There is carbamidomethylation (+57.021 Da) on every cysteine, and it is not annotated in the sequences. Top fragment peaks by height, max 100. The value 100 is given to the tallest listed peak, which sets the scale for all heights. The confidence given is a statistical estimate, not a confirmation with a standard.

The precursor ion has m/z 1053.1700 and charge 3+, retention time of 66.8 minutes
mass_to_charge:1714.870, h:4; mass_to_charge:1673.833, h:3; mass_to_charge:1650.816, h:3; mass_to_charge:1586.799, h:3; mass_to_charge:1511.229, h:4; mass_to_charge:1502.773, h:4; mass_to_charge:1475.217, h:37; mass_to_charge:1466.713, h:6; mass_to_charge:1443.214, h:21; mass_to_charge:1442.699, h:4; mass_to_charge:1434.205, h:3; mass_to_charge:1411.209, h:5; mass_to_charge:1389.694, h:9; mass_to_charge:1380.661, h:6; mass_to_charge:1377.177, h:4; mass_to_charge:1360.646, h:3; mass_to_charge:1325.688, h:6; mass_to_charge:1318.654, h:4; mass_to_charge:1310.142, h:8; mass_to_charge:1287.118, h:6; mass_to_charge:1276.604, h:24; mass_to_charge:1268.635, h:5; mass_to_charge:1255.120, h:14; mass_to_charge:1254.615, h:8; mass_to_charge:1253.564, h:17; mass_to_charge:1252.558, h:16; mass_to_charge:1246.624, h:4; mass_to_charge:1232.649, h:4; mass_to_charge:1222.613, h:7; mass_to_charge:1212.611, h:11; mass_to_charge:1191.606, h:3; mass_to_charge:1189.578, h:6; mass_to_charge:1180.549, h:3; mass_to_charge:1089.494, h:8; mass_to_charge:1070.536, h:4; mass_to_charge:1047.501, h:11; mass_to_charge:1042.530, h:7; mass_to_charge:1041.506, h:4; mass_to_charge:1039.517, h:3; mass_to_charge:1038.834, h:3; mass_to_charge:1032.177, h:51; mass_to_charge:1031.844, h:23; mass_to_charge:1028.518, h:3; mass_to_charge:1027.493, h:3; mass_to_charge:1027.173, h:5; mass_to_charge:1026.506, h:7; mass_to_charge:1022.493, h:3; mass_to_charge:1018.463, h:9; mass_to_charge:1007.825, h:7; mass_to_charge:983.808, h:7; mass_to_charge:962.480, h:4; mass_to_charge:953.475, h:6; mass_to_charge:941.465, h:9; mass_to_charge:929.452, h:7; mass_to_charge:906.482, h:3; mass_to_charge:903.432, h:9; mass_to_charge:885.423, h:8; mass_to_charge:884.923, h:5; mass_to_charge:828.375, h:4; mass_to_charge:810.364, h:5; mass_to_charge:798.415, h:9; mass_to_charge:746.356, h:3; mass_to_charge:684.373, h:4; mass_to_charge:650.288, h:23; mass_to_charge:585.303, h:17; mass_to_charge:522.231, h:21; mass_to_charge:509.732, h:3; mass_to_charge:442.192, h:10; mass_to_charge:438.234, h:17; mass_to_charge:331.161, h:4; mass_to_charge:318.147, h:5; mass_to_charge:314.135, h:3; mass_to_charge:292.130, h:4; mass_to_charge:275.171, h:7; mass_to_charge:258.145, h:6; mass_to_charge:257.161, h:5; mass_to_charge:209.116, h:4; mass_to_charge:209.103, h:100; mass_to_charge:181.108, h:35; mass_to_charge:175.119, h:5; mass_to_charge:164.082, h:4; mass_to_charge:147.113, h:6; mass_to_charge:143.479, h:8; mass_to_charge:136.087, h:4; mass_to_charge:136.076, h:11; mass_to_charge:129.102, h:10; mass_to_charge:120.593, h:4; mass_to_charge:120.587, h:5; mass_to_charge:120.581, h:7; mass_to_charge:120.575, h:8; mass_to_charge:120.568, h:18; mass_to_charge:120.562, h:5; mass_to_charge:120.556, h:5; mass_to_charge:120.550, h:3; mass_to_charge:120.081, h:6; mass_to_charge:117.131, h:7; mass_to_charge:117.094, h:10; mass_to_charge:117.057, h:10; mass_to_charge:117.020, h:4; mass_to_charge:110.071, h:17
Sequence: HAPTDQPGVDAYKQM[Oxidation]LISM[Oxidation]LMNVFYQK
How sure: fairly high
PTMs: oxidation on M15 and oxidation on M19; Calculated monoisotopic mass: 3156.5082 Da; Precursor mass error: -6.4 ppm; Explained intensity: 77%; Backbone bonds with an ion: 20 of 26; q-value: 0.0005; Protein match: Condensin complex subunit capg-1 (capg-1, G5EFJ4); Species: Caenorhabditis elegans; Measured neutral mass: 3156.488 Da; Order taken from the database: H1-A2, P3-D5, P7-V9, Q14-M15
Fragment matches: immonium H = 110.071, immonium F = 120.081, y(1)-H2O = 129.102, immonium Y = 136.076, y(1) = 147.113, a(2) = 181.108, b(2) = 209.103, y(2)-H2O = 257.161, y(2)-NH3 = 258.145, y(2) = 275.171, internal YQ = 292.130, internal PTD = 314.135, y(3) = 438.234, internal PTDQ = 442.192, b(10)^2+ = 509.732, b(5) = 522.231, y(4) = 585.303, b(6) = 650.288, y(5) = 684.373, b(14)-NH3^2+ = 746.356, y(6) = 798.415, b(15)^2+ = 828.375, b(16)^2+ = 884.923, b(9)-H2O = 885.423, b(9) = 903.432, y(7) = 929.452, b(17)^2+ = 941.465, y(15)^2+ = 953.475, y(25)^3+ = 983.808, b(10) = 1018.463, y(16)-NH3^2+ = 1026.506, p-CH4SO^3+ = 1031.844, p-CH4SO^3+ isotope = 1032.177, y(8) = 1042.530, p-NH3^3+ = 1047.501, y(17)^2+ = 1070.536, b(11) = 1089.494, b(21)^2+ = 1180.549, y(9) = 1189.578, y(10)-CH4SO = 1212.611, y(21)-CH4SO^2+ = 1222.613, b(12) = 1252.558, b(12) isotope = 1253.564, y(21)^2+ = 1254.615, y(21)^2+ isotope = 1255.120, y(10) = 1276.604, b(23)^2+ = 1287.118, y(22)-NH3^2+ = 1310.142, y(22)^2+ = 1318.654, y(11)-CH4SO = 1325.688, b(24)^2+ = 1360.646, b(13) = 1380.661, y(11) = 1389.694, y(25)-CH4SO^2+ = 1443.214, y(25)-NH3^2+ = 1466.713, y(25)^2+ = 1475.217, y(12) = 1502.773

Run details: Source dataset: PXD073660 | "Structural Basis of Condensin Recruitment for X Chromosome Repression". In terms of species, the sample is from Caenorhabditis elegans. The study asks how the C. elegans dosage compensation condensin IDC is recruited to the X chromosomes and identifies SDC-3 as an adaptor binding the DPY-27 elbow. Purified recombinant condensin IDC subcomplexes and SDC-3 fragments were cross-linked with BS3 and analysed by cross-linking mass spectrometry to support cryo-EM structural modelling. Recombinant proteins cross-linked with 0.5 mM BS3, cross-linked bands excised from SDS-PAGE, in-gel trypsin digest; Vanquish Neo with 50 cm µPAC Neo column, 60 min gradient; Orbitrap Ascend DDA, stepped HCD. Sample details: treatment: BS3 cross-linking; dose: 0.5 mM BS3; extract: in-gel trypsin digest of cross-linked bands. The digestion used trypsin. Instrument | Orbitrap Ascend.